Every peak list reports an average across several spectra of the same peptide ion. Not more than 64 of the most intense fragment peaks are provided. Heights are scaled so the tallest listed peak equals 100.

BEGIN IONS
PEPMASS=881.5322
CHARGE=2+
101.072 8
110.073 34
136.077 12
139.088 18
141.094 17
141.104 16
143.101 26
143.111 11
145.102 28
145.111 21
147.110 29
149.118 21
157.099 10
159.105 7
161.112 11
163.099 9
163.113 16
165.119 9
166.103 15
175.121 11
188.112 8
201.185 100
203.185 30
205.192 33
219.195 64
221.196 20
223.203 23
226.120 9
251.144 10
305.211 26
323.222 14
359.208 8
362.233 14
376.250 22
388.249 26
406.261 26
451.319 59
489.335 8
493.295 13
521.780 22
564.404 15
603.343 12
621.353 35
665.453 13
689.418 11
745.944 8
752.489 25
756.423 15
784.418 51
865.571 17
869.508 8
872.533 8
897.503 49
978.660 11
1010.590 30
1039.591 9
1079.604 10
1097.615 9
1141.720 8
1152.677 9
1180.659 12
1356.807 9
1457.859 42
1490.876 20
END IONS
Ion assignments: {"101.072": "imm Q", "136.077": "imm Y", "305.211": "tag ion", "406.261": "b1", "451.319": "y1", "493.295": "b2", "564.404": "y2", "603.343": "b3-H2O", "621.353": "b3", "665.453": "y3", "752.489": "y4", "756.423": "a4", "784.418": "b4", "865.571": "y5", "869.508": "a5", "872.533": "prec-H2O 2+", "897.503": "b5", "978.660": "y6", "1010.590": "b6", "1079.604": "b7-H2O", "1097.615": "b7", "1141.720": "y7", "1180.659": "b8-H2O", "1356.807": "y9"}
Best candidate: (itraq8)-TSQYLLSTLK(itraq8) - 0.99
Mods: an iTRAQ 8-plex tag on the N-terminus and an iTRAQ 8-plex tag on K10
Cleavages seen: 9 of 9
Protein match: Proline--tRNA ligase (proS, P16659)
Taxon: Escherichia coli

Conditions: Sample organism: Escherichia coli. Fragmentation | HCD.